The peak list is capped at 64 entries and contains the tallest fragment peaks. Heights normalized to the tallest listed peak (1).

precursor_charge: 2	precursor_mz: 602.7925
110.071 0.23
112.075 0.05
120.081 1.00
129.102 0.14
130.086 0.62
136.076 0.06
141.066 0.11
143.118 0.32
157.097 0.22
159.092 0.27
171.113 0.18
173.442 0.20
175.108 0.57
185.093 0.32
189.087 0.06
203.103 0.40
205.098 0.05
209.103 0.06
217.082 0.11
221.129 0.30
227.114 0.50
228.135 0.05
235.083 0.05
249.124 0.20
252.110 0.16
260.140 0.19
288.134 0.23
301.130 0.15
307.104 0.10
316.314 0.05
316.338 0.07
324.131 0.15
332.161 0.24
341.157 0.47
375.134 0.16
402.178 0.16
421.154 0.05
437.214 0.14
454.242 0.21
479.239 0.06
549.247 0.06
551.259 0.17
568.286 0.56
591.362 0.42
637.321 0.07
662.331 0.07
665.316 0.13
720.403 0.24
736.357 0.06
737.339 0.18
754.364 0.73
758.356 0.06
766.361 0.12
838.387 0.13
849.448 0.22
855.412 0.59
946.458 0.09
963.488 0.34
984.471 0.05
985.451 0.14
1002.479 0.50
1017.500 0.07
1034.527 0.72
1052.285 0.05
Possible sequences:
1) TTFTWNINHA	0.99
Chemical formula: C55H77N15O16; Theoretical neutral mass: 1203.5673 Da; Error: +2.6 ppm; Share of listed intensity explained: 64%; Bond coverage: 7 of 9; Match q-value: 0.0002; Source protein: PRELI domain-containing protein 1, mitochondrial (PRELID1, Q9Y255); Location: 94-103; Taxon: Homo sapiens
Assigned peaks: 227.114: y2, 341.157: y3, 454.242: y4, 568.286: y5, 754.364: y6, 855.412: y7, 1002.479: y8, 203.103: b2, 209.103: y2-H2O, 324.131: y3-NH3, 437.214: y4-NH3, 551.259: y5-NH3, 737.339: y6-NH3, 838.387: y7-NH3, 984.471: y8-H2O, 985.451: y8-NH3, 185.093: b2-H2O, 332.161: b3-H2O, 175.108: a2, 221.129: internal-TF-CO, 228.135: internal-NI, 249.124: internal-TF, 252.110: internal-NH, 260.140: internal-TW-CO, 288.134: internal-TW, 301.130: internal-WN, 402.178: internal-TWN, 479.239: internal-NINH, 549.247: internal-FTWN, 110.071: immonium H, 120.081: immonium F, 159.092: immonium W

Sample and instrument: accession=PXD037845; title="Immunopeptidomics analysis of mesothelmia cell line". The sample originates from Homo sapiens. HLA class I immunopeptidome of a patient-derived epithelioid mesothelioma cell line, explored to find candidate tumor antigens (cancer testis antigens, endogenous retrovirus-derived and modified peptides) for vaccines. HLA-I peptides were immunoprecipitated from one cell line and fractionated into 10 pooled RP-HPLC fractions, each analysed by LC-MS/MS. The experiment did not involve protease digestion of the sample. The instrument in this experiment was Orbitrap Fusion.